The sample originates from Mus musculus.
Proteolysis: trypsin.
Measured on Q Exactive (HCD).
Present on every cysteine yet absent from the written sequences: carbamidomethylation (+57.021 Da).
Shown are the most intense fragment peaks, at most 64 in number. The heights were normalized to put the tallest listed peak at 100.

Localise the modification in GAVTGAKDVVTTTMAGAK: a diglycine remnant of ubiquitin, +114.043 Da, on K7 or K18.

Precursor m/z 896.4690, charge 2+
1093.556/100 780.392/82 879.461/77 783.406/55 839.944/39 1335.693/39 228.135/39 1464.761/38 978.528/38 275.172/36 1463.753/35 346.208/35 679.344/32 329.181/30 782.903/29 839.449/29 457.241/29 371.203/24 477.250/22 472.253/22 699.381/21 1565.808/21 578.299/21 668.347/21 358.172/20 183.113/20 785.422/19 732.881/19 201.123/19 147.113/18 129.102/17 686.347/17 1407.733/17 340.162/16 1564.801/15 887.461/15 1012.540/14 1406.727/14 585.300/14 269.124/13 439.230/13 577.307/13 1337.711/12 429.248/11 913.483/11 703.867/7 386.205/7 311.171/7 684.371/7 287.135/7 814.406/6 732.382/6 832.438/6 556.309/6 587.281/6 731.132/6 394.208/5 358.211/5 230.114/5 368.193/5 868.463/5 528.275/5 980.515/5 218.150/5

Localized to K7: GAVTGAK[+114.0429]DVVTTTMAGAK. For y8 at 780.392, y9 at 879.461 and y11 at 1093.556, K7 gives a match and placement on K18 gives none.

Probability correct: 99%
Ion assignments:
- 1093.556: y11
- 780.392: y8
- 879.461: y9
- 783.406: y15^2 iso1
- 1335.693: y12
- 228.135: b3
- 1464.761: y14 iso1
- 978.528: y10
- 275.172: y3
- 1463.753: y14
- 346.208: y4
- 679.344: y7
- 329.181: b4
- 782.903: y15^2
- 457.241: b6
- 371.203: GAK[+114.0429] internal
- 477.250: y5
- 472.253: TGAK[+114.0429] internal
- 699.381: b7
- 1565.808: y15 iso1
- 578.299: y6
- 668.347: y12^2
- 358.172: K[+114.0429]D internal
- 201.123: y2-NH3
- 147.113: y1
- 129.102: y1-H2O
- 1407.733: y13 iso1
- 1564.801: y15
- 887.461: prec-H2O^2
- 1012.540: b10
- 1406.727: y13
- 439.230: b6-H2O
- 429.248: a6
- 703.867: y13^2
- 386.205: b5
- 311.171: b4-H2O
- 814.406: b8
- 732.382: y14^2
- 832.438: y16^2
- 556.309: K[+114.0429]DVV internal
- 358.211: a5
- 230.114: TGA internal
- 368.193: b5-H2O
- 528.275: AK[+114.0429]DV internal
- 218.150: y2